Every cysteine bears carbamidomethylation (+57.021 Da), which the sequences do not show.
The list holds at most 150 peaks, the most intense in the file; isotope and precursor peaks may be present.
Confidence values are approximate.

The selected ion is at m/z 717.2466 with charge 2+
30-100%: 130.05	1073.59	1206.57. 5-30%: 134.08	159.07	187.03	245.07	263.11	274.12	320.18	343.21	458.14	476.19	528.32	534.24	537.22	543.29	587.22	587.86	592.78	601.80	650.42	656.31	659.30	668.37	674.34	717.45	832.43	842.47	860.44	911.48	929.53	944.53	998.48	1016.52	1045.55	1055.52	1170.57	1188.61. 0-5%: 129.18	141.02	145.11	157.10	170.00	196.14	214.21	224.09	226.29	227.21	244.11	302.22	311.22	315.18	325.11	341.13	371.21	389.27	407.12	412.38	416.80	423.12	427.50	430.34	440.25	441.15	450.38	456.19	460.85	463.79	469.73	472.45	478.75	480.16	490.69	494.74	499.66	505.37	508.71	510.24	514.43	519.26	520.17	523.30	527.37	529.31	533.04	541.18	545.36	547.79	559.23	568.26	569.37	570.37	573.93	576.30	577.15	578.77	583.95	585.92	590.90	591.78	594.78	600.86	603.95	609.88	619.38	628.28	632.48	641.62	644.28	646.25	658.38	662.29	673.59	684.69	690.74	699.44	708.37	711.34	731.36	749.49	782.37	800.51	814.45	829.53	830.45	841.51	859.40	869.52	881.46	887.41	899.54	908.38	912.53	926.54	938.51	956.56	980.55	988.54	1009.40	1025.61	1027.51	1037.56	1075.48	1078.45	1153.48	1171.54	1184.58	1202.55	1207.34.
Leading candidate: EGDRESWS[+79.9663]SGED (prob. 95%)
Chemical formula: C53H77N16O29P
Error: +0.5 ppm
Matched intensity: 39%
From protein: Nestin (NES, P48681)
Taxon: Homo sapiens
Precursor neutral mass: 1432.479 Da
Order not shown by the fragments: E1-G2, D3-R4
Fragment annotation: 134.08 y1; 187.03 b2; 245.07 y2-H2O; 263.11 y2; 274.12 a3; 320.18 y3; 407.12 y4; 440.25 b4-H2O; 441.15 b4-NH3; 458.14 b4; 476.19 y5-H3PO4; 559.23 a5; 569.37 b5-H2O; 570.37 b5-H2O iso1; 587.22 b5; 601.80 b11-H3PO4^2; 656.31 b6-H2O; 662.29 y6-H3PO4; 668.37 precursor-H3PO4^2; 674.34 b6; 832.43 a7; 842.47 b7-H2O; 860.44 b7; 929.53 b8-H3PO4; 1016.52 b9-H3PO4; 1027.51 b8; 1073.59 b10-H3PO4; 1153.48 b10-H2O; 1202.55 b11-H3PO4; 1206.57 y11-H3PO4

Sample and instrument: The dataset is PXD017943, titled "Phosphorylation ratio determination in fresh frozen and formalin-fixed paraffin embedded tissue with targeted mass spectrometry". Sample organism: Homo sapiens. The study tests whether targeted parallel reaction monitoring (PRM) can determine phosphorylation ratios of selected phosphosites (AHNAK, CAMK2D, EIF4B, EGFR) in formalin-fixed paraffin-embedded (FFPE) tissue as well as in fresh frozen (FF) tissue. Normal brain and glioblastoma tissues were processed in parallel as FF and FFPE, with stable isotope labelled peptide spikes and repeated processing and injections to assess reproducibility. The sample: material: fresh frozen brain tissue; clinical group: glioblastoma multiforme. Data acquired on Orbitrap Fusion Lumos. Fragment masses are of low resolution, good to about 0.5 m/z.